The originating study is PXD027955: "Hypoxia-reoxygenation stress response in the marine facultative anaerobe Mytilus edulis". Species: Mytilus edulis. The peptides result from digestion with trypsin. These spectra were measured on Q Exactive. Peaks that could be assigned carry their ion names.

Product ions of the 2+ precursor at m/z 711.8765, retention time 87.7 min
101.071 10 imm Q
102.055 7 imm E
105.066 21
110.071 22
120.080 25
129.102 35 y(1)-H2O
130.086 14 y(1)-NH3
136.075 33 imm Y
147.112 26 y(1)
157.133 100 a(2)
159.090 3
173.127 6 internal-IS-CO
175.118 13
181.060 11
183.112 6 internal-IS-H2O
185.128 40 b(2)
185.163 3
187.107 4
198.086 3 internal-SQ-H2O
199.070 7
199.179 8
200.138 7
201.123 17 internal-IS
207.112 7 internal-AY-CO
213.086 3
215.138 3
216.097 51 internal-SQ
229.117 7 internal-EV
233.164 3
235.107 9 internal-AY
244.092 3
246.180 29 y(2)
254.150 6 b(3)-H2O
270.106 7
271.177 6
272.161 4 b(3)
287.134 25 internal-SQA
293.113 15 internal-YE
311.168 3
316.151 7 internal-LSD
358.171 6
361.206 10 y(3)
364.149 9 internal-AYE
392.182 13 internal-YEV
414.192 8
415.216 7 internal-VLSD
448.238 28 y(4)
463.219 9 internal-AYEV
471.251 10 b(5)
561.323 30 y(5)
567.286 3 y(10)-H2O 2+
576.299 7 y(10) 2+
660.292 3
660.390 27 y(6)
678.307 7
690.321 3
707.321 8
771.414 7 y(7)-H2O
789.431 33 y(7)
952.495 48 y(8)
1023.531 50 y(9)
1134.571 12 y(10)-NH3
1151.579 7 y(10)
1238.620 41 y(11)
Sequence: AISQAYEVLSDVK, almost certain, 99%
Molecular formula: C63H103N15O22
Theoretical neutral mass: 1421.7402 Da
Error: -1.2 ppm
Intensity explained: 81%
Measured neutral mass: 1421.738 Da
Order taken from the database: A1-I2